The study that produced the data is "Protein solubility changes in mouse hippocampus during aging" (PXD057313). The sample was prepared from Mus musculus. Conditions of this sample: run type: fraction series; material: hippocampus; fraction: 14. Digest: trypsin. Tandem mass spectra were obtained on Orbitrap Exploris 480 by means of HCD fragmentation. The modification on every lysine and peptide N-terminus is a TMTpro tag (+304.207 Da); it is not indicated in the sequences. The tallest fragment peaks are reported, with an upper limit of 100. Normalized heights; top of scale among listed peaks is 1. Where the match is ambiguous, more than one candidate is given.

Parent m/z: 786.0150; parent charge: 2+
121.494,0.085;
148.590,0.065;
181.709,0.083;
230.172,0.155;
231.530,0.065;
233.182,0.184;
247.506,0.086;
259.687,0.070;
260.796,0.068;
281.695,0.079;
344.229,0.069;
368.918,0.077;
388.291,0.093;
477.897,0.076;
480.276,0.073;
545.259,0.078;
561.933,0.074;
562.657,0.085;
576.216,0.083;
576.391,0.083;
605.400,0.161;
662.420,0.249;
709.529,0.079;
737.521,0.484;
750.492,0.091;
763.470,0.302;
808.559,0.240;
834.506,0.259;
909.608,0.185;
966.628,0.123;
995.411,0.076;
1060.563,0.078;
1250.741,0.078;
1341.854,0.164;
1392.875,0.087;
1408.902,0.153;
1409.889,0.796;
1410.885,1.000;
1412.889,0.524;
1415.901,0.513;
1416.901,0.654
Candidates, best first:
1) KATGPGK	fairly confident
PTMs: only the fixed ones
Theoretical neutral mass: 1570.0024 Da
Error: +8.3 ppm
Explained intensity: 26%
Backbone bonds with an ion: 4 of 6
Matched peaks: 605.400 [y3] | 662.420 [y4] | 763.470 [y5] | 834.506 [y6] | 737.521 [b1] | 808.559 [b2] | 909.608 [b3] | 966.628 [b4] | 709.529 [a1]